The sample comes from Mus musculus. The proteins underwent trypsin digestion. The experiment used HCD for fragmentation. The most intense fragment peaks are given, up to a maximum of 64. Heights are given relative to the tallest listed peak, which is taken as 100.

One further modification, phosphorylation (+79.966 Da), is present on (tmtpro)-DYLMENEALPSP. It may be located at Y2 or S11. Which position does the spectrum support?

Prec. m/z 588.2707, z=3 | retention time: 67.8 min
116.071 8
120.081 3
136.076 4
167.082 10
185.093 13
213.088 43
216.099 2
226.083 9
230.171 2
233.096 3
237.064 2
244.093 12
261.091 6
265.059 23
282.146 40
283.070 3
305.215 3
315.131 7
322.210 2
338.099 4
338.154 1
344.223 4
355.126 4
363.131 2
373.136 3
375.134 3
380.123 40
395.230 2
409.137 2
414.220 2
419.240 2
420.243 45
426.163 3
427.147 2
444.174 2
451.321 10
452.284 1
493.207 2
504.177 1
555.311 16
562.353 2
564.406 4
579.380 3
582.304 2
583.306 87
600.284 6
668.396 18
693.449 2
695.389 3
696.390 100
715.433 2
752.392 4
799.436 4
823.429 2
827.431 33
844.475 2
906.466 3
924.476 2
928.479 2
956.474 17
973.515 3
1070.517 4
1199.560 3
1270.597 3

The modification sits at S11, so the peptide is (tmtpro)-DYLMENEALPS(ph)P. Localization to S11 is in line with y(3) at 380.123, b(2) at 583.306 and b(3) at 696.390; localization to Y2 is not.

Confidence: confident, 99%
Assigned peaks: 116.071 y(1) | 136.076 immonium Y | 185.093 y(2)-H3PO4 | 216.099 EN-CO internal | 226.083 EN-H2O internal | 233.096 ME-CO internal | 244.093 EN internal | 261.091 ME internal | 265.059 y(2)-H2O | 282.146 y(3)-H3PO4 | 283.070 y(2) | 305.215 tag ion | 315.131 NEA internal | 355.126 ENE-H2O internal | 373.136 ENE internal | 375.134 MEN internal | 380.123 y(3) | 395.230 y(4)-H3PO4 | 420.243 b(1) | 444.174 ENEA internal | 493.207 y(4) | 504.177 MENE internal | 555.311 a(2) | 583.306 b(2) | 668.396 a(3) | 696.390 b(3) | 799.436 a(4) | 827.431 b(4) | 928.479 a(5) | 956.474 b(5) | 1070.517 b(6) | 1199.560 b(7) | 1270.597 b(8)